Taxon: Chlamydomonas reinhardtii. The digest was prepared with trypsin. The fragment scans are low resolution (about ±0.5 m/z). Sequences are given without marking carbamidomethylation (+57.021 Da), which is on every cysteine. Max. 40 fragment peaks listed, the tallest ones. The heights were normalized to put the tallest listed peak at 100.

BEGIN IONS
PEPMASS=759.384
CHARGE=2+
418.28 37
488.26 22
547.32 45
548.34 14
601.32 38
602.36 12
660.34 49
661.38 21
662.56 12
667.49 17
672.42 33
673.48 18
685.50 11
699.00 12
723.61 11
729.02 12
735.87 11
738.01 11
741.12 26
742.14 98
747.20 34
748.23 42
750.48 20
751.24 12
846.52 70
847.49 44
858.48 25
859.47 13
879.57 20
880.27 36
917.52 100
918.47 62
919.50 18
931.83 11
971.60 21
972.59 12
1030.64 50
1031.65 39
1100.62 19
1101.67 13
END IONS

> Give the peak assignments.
418.28: y3
488.26: b5
547.32: y4
548.34: y4 iso1
601.32: b6
602.36: b6 iso1
660.34: y5
661.38: y5 iso1
667.49: y11²⁺
672.42: b7
673.48: b7 iso1
750.48: prec-H2O²⁺
846.52: y6
847.49: y6 iso1
858.48: b8
859.47: b8 iso1
917.52: y7
918.47: y7 iso1
971.60: b9
972.59: b9 iso1
1030.64: y8
1031.65: y8 iso1
1100.62: b10
1101.67: b10 iso1

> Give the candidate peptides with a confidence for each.
LADGMIAWIEGWR (0.99)

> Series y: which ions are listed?
y3, y4, y5, y6, y7, y8 and y11.